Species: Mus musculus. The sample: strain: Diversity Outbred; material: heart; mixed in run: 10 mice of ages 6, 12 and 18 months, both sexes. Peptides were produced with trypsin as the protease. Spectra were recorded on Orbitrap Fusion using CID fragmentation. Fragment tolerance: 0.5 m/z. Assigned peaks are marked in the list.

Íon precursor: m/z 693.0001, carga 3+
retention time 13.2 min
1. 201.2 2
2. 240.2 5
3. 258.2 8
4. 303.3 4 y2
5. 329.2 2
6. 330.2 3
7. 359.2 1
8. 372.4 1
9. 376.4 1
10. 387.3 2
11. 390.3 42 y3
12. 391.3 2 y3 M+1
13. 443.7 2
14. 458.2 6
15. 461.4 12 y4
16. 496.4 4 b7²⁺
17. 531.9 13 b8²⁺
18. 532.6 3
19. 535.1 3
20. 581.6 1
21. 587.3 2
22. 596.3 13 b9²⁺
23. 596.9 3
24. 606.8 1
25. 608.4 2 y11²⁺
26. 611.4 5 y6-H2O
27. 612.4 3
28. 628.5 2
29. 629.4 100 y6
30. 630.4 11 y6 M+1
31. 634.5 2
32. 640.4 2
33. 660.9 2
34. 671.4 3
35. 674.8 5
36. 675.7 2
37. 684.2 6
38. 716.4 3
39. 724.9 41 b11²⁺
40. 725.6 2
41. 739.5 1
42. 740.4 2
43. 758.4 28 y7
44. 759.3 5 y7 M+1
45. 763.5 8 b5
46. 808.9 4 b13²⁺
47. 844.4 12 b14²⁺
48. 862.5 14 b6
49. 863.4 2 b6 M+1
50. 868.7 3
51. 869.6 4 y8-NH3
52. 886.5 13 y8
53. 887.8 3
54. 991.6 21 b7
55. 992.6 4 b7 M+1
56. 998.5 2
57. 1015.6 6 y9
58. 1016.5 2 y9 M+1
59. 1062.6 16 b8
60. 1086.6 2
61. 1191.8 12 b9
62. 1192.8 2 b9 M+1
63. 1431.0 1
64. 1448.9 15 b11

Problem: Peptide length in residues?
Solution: Number of residues: 17.

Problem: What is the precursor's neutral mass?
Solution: 2075.978 Da, i.e. (m/z − 1.00728) × 3.

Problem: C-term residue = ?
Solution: R, arginine.

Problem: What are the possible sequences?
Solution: [TMT6plex]-ESTSEVEAEQEPAASQR, near certain, 99%

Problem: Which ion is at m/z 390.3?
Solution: That peak, m/z 390.3, is y3: the last 3 residues (SQR), charge 1+.

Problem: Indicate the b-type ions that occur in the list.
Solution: b5, b6, b7, b8, b9, b11, b13 and b14.

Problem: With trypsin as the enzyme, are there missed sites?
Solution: No.